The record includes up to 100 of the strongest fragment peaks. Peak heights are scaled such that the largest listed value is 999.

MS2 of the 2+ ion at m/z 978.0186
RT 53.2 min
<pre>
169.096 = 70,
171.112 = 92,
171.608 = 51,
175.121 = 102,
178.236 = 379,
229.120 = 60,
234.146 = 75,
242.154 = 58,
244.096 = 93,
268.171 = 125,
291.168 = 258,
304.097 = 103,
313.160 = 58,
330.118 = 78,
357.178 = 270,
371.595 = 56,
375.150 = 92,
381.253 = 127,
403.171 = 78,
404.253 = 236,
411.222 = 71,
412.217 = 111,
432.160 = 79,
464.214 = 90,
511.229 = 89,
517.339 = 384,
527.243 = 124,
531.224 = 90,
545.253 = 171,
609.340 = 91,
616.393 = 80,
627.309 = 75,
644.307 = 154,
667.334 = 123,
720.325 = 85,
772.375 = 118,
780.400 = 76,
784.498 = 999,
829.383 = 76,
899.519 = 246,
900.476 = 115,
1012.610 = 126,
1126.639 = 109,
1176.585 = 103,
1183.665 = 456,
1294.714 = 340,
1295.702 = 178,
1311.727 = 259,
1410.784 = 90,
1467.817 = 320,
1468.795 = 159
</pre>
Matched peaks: int PA at 169.096; b2 at 171.112; int LD at 229.120; y2 at 234.146; b3 at 242.154; y3 at 291.168; int DMG at 304.097; b4 at 357.178; y4 at 404.253; y5 at 517.339; y6 at 616.393; b7 at 644.307; b8 at 772.375; y8 at 784.498; b9 at 829.383; y9 at 899.519; y10 at 1012.610; y11 at 1126.639; y12 at 1183.665; y13-NH3 at 1294.714; y13 at 1311.727; y14 at 1410.784; y15 at 1467.817
Best candidate: LGADMGVQGNLDPAVLLGSK
Assignment confidence: 99%
Other possibilities: none found
Chemical formula: C84H143N23O28S
Calculated monoisotopic mass: 1954.0194 Da
Bonds covered: 16 of 19
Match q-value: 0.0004
From protein: Uncharacterized protein (I4F81_004203, A0ACC3BVX3)
Protein positions: 346-365
Precursor neutral mass: 1954.023 Da
Stretches of unproven order: L1-G2, P13-A14, S19-K20

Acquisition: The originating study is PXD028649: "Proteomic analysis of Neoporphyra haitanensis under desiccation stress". Organism: Pyropia haitanensis. The sample: material: thalli; treatment: desiccation to 5% relative water content. The digestion used trypsin. Instrument: Orbitrap Fusion Lumos, HCD.